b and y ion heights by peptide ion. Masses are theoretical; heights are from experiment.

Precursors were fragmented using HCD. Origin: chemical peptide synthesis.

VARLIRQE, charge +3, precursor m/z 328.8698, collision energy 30
443.267/100 [y7^2]
658.388/8 [y5]
432.220/6 [y3]
407.748/5 [y6^2]
545.304/3 [y4]
148.060/2 [y1]
327.214/2 [b3]
355.245/2 [b6^2]

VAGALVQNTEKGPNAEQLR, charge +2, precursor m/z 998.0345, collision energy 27
884.458/100 [y8]
412.255/40 [b5]
792.410/40 [y14^2]
912.982/40 [y17^2]
1012.553/40 [y9]
1356.687/40 [y12]
1484.745/40 [y13]
511.324/20 [b6]
827.437/20 [y7]
848.952/20 [y15^2]

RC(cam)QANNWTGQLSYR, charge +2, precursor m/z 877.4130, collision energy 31
175.119/100 [y1]
1597.718/53 [y13]
1579.707/44 [b13]
1216.528/43 [b10]
930.400/40 [b7]
1031.448/35 [b8]
516.235/33 [b4]
1329.612/28 [b11]
1416.644/28 [b12]
744.321/24 [b6]
1010.505/24 [y8]
1437.687/23 [y12]
824.426/22 [y7]
723.378/21 [y6]
1309.628/21 [y11]
425.214/18 [y3]
630.278/18 [b5]
1088.469/16 [b9]
665.309/14 [b11^2]
799.362/14 [y13^2]
317.139/13 [b2]
445.198/13 [b3]
1238.591/12 [y10]
338.182/11 [y2]
538.298/11 [y4]
666.357/10 [y5]
1124.548/10 [y9]

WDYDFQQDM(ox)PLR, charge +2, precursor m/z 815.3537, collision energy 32
302.114/100 [b2]
385.256/96 [y3]
775.377/59 [y6]
903.435/56 [y7]
175.119/46 [y1]
532.291/46 [y4]
1050.504/43 [y8]
647.318/41 [y5]
1165.531/39 [y9]
1328.594/24 [y10]
580.204/21 [b4]
1443.621/19 [y11]
465.177/10 [b3]
727.272/7 [b5]
288.203/5 [y2]
525.755/4 [y8^2]
855.331/3 [b6]
664.801/1 [y10^2]
983.389/1 [b7]

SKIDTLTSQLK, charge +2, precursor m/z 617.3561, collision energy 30
1018.578/100 [y9]
905.494/89 [y8]
216.134/78 [b2]
790.467/31 [y7]
329.218/26 [b3]
576.335/19 [y5]
689.419/16 [y6]
444.245/12 [b4]
475.287/12 [y4]
573.840/12 [y10^2]
147.113/10 [y1]
260.197/8 [y2]
974.515/6 [b9]
388.255/4 [y3]
545.293/4 [b5]
658.377/4 [b6]
1087.599/3 [b10]

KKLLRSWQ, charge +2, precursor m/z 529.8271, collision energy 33
802.457/100 [y6]
147.076/78 [y1]
930.552/51 [y7]
465.780/37 [y7^2]
689.373/30 [y5]
257.197/20 [b2]
456.793/13 [b7^2]
576.289/11 [y4]
370.281/9 [b3]
912.578/7 [b7]
333.156/4 [y2]
483.365/2 [b4]
639.466/2 [b5]
242.186/1 [b4^2]
420.188/1 [y3]
726.498/1 [b6]

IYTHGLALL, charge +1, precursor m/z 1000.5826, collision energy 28
756.404/100 [b7]
869.488/78 [b8]
685.367/63 [b6]
572.283/38 [b5]
623.388/29 [y6]
515.261/22 [b4]
724.435/17 [y7]
887.499/8 [y8]

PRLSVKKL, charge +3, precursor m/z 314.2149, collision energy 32
254.161/100 [b2]
454.277/49 [b4]
260.197/35 [y2]
681.441/24 [b6]
132.102/19 [y1]
553.346/18 [b5]
388.292/16 [y3]
367.245/12 [b3]
227.642/7 [b4^2]
127.584/4 [b2^2]
405.271/3 [b7^2]
574.392/3 [y5]
184.126/2 [b3^2]
422.292/2 [y7^2]

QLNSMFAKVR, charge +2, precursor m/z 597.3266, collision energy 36
952.503/100 [y8]
620.388/73 [y5]
838.460/47 [y7]
473.319/35 [y4]
751.428/31 [y6]
175.119/29 [y1]
274.187/15 [y2]
402.282/14 [y3]
242.150/12 [b2]
1065.587/10 [y9]
310.698/5 [y5^2]
419.734/5 [y7^2]
476.755/4 [y8^2]
356.193/2 [b3]
376.218/2 [y6^2]
533.297/2 [y9^2]

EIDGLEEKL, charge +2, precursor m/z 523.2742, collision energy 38
260.197/100 [y2]
243.134/98 [b2]
803.415/65 [y7]
389.239/45 [y3]
415.182/43 [b4]
688.388/37 [y6]
132.102/30 [y1]
518.282/23 [y4]
914.447/15 [b8]
358.161/10 [b3]
631.366/6 [y5]

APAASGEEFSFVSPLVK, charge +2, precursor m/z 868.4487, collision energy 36
240.134/100 [b3]
169.097/95 [b2]
456.318/80 [y4]
543.350/44 [y5]
246.181/33 [y2]
311.171/19 [b4]
147.113/15 [y1]
642.419/11 [y6]
876.519/11 [y8]
359.265/7 [y3]
789.487/7 [y7]
1425.726/7 [y13]
1152.630/6 [y10]
1338.694/6 [y12]
584.267/5 [b7]
713.310/5 [b8]
398.203/4 [b5]
1496.763/4 [y14]
860.378/3 [b9]
947.411/3 [b10]
1094.479/3 [b11]
1567.800/3 [y15]
455.225/2 [b6]
1281.672/2 [y11]

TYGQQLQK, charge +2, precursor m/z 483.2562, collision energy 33
701.394/100 [y6]
147.113/15 [y1]
388.255/14 [y3]
265.118/12 [b2]
275.171/11 [y2]
864.457/11 [y7]
516.314/9 [y4]
644.373/5 [y5]
432.732/3 [y7^2]
322.140/2 [b3]

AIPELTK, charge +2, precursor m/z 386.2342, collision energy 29
587.340/100 [y5]
294.174/66 [y5^2]
361.245/24 [y3]
185.128/19 [b2]
490.287/16 [y4]
248.160/14 [y2]
147.113/9 [y1]